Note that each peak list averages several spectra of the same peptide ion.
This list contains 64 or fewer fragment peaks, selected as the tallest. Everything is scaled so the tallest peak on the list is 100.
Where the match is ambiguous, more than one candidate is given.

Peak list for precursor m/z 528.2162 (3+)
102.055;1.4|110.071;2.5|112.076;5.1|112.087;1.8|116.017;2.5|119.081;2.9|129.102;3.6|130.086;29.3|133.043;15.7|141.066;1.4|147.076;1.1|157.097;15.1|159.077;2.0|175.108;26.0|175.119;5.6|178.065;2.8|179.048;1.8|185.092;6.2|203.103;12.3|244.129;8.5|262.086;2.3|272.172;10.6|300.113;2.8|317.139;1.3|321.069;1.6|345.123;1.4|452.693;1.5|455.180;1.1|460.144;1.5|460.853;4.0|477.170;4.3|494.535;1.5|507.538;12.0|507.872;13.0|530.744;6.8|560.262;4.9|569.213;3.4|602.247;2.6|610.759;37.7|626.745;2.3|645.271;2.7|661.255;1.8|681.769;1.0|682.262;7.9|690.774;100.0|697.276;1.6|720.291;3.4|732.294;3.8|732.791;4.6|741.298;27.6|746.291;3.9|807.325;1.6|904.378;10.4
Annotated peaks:
112.09  immonium R-NH3
133.04  immonium C(cam)
147.08  y1
175.11  a2
185.09  b2-H2O
203.10  b2
244.13  y2
262.09  internal TC[Carbamidomethyl]
317.14  internal C[Carbamidomethyl]R
321.07  internal C[Carbamidomethyl]C[Carbamidomethyl]
345.12  b3-H2O
452.69  y7^2
460.85  y10^3
477.17  internal C[Carbamidomethyl]C[Carbamidomethyl]R
494.54  y11^3
530.74  y8^2
560.26  y4
602.25  y9-NH3^2
610.76  y9^2
661.26  b5-H2O
681.77  y10-H2O^2
682.26  y10-NH3^2
690.77  y10^2
720.29  y5
732.29  y11-H2O^2
732.79  y11-NH3^2
741.30  y11^2
807.33  y6
904.38  y7
Putative peptide: TTC[Carbamidomethyl]C[Carbamidomethyl]RPSC[Carbamidomethyl]C[Carbamidomethyl]RPQ, confident
Modifications: carbamidomethylation on C3, carbamidomethylation on C4, carbamidomethylation on C8 and carbamidomethylation on C9 | Bond coverage: 10 of 11 | Protein match: Keratin-associated protein 4-4 (KRTAP4-4, Q9BYR3) | Protein positions: 98-109 | Stretches of unproven order: C9-R10

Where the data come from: In terms of species, the sample is from Homo sapiens. The fragmentation method was HCD.